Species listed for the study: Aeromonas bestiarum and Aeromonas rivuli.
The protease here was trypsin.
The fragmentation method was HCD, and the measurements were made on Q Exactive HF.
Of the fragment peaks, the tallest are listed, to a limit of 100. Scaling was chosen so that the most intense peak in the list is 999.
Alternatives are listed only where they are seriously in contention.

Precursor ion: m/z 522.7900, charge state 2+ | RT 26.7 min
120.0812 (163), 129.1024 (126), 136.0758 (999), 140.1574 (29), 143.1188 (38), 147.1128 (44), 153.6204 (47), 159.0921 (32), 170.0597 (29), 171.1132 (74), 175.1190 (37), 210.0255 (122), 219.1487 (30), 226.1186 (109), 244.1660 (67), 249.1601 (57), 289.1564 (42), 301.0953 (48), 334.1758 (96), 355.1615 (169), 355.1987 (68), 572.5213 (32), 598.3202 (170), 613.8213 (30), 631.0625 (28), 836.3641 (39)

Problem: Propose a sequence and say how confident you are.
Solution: IGYLPQEPK (prob. 98%)

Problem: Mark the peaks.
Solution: 129.10 y1-H2O; 136.08 imm Y; 143.12 a2; 147.11 y1; 171.11 b2; 226.12 PQ internal; 244.17 y2; 334.18 b3; 355.16 PQE internal; 355.20 y3-H2O; 598.32 y5

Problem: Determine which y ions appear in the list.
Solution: y1, y2 and y5.

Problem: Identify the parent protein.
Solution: Energy-dependent translational throttle protein EttA (ettA, A0AA42VER4, Aeromonas caviae), residues 71 to 79 (shared; other genes: 2).

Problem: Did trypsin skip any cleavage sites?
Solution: Count: 0.

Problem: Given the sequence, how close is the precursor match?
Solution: Error in ppm: +0.3 (calculated m/z 522.7898).